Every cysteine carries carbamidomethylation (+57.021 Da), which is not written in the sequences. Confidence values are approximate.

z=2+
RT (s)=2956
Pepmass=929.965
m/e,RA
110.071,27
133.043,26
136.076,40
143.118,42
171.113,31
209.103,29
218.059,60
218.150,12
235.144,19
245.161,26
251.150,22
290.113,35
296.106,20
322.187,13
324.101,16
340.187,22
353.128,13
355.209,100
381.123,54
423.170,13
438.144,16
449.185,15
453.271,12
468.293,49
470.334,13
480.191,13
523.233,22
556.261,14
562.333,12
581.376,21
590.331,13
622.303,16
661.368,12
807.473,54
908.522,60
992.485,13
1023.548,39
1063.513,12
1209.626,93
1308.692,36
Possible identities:
1. GIGCYVWDTPEILHAK (likely, 70%)
2. GIGCYVWDTPQ(+0.98)ILHAK (long shot, 20%)
Neutral mass: 1857.915 Da
Labelled peaks (first sequence): [(110.071, "Imm-H"), (133.043, "Imm-C(cam)"), (136.076, "Imm-Y"), (143.118, "a(2)"), (171.113, "b(2)"), (209.103, "internal HA"), (218.059, "internal GC"), (218.150, "y(2)"), (251.150, "internal LH"), (296.106, "internal CY-CO"), (322.187, "internal LHA"), (324.101, "internal CY"), (340.187, "internal PEI"), (355.209, "y(3)"), (381.123, "internal GCY"), (423.170, "internal CYV"), (453.271, "internal PEIL"), (468.293, "y(4)"), (480.191, "internal GCYV"), (581.376, "y(5)"), (590.331, "internal PEILH"), (661.368, "internal PEILHA"), (807.473, "y(7)"), (908.522, "y(8)"), (1023.548, "y(9)"), (1209.626, "y(10)"), (1308.692, "y(11)")]

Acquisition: Species of origin: Homo sapiens. Experimental condition: clinical group: histologically normal; time: adult; material: esophagus; extract: basic reversed-phase peptide fractionation; method: basic reversed-phase fractionation, LTQ Orbitrap Velos; fraction: 13. The protease used was trypsin. Spectra were acquired by HCD fragmentation.